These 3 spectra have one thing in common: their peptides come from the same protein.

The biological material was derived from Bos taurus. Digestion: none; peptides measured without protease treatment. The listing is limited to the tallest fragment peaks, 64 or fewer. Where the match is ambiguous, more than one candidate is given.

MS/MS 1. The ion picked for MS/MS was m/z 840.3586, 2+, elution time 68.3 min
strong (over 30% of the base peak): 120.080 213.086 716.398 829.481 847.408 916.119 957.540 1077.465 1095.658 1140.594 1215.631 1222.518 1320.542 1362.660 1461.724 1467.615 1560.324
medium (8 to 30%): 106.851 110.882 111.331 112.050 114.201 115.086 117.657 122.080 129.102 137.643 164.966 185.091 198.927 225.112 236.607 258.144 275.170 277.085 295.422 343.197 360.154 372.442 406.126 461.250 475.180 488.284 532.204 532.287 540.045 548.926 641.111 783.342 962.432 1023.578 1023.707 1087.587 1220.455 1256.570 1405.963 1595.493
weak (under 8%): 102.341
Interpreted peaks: {"275.17": "y2 +QK", "461.25": "y3 +W", "532.29": "y4 +A", "847.41": "y6 +WE", "962.43": "y7 +D", "1077.47": "y8 +D", "1320.54": "y10 +DQ", "1467.62": "y11 +F", "213.09": "b2 +DP", "360.15": "b3 +F", "475.18": "b4 +D", "129.10": "y1-H2O", "258.14": "y2-NH3", "185.09": "a2", "120.08": "immonium F"}
Matches:
* DPFDQDDWEAWQK (0.90)
Looks chimeric with: LPQTYIIQEEM(ox)VVT (2+, m/z 840.44): b6 716.40, b7 829.48, b8 957.54, b11 1362.66, b12 1461.72

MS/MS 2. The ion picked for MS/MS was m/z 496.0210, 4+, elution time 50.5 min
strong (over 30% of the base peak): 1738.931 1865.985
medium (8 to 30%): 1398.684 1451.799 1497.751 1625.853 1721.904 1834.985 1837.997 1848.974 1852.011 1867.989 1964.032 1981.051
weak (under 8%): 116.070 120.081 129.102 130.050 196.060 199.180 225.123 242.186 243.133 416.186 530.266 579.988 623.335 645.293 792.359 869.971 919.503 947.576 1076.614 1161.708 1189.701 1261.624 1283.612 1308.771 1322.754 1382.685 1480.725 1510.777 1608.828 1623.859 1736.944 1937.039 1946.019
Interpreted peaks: {"116.07": "y1 +P", "530.27": "y5", "645.29": "y6 +D", "792.36": "y7 +F", "1261.62": "y11", "1398.68": "y12 +H", "1497.75": "y13 +V", "1625.85": "y14 +K", "1738.93": "y15 +L", "869.97": "y15++", "1852.01": "y16 +I", "130.05": "b1 +(ac)-S", "243.13": "b2 +I", "947.58": "b8", "1076.61": "b9 +E", "1189.70": "b10 +I", "1451.80": "b12 +FD", "1865.99": "b16", "1480.73": "y13-NH3", "1608.83": "y14-NH3", "1721.90": "y15-NH3", "1834.99": "y16-NH3", "225.12": "b2-H2O", "1848.97": "b16-NH3", "1161.71": "a10", "1838.00": "a16", "1981.05": "precursor", "242.19": "internal-LK", "416.19": "internal-DSRG", "120.08": "immonium F"}
Matches:
* (ac)-SILKVHAREIFDSRGNP (0.99)

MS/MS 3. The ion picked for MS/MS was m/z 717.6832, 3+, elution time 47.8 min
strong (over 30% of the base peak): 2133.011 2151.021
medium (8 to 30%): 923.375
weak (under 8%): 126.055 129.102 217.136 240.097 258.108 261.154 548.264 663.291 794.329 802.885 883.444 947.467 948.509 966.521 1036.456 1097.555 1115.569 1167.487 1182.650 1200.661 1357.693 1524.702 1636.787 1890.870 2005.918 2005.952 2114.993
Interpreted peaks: {"261.15": "y2 +NK", "548.26": "y5 +GTE", "663.29": "y6 +D", "794.33": "y7 +M", "923.38": "y8 +E", "1036.46": "y9 +I", "1167.49": "y10 +M", "1636.79": "y14", "947.47": "y16++ +EK", "258.11": "b2 +EQ", "1115.57": "b9", "1357.69": "b11 +IE", "1890.87": "b16", "129.10": "y1-H2O", "240.10": "b2-H2O", "966.52": "b8-H2O", "1097.56": "b9-H2O", "2151.02": "precursor"}
Matches:
* EQEKIDKLMIEMDGTENK (0.99)

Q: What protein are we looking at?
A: Alpha-enolase (ENO1, Q9XSJ4).

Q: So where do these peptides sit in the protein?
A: SILKVHAREIFDSRGNP (2-18), EQEKIDKLMIEMDGTENK (86-103), DPFDQDDWEAWQK (294-306).

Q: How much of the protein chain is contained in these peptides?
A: 48 of the 434 residues, or 11%.